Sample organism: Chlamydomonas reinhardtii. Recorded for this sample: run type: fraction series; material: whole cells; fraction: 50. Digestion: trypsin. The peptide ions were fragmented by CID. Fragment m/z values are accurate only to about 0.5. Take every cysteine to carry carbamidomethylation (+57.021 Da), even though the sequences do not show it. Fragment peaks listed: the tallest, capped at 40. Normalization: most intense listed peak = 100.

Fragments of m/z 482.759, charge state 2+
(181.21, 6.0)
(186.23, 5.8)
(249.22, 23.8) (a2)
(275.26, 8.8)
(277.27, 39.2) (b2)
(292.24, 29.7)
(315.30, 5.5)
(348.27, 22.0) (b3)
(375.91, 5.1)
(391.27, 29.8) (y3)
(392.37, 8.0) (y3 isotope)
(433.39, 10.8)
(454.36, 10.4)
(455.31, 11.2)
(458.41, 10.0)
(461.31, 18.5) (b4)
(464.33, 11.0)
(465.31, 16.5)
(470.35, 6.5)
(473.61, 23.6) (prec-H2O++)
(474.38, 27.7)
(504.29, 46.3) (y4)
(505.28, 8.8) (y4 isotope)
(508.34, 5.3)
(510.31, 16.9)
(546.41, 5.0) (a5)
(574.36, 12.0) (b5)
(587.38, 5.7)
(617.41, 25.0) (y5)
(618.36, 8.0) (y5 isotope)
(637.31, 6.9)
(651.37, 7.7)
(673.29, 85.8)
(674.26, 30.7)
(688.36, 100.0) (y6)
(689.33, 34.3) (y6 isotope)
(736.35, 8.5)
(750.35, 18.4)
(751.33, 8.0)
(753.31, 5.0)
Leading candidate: FEALLSER
Assignment confidence: firm
Other candidates: none
Mods: none
Molecular formula: C43H69N11O14
Theoretical neutral mass: 963.5025 Da
Explained intensity: 53%
Bond coverage: 4 of 7
Neutral mass: 963.503 Da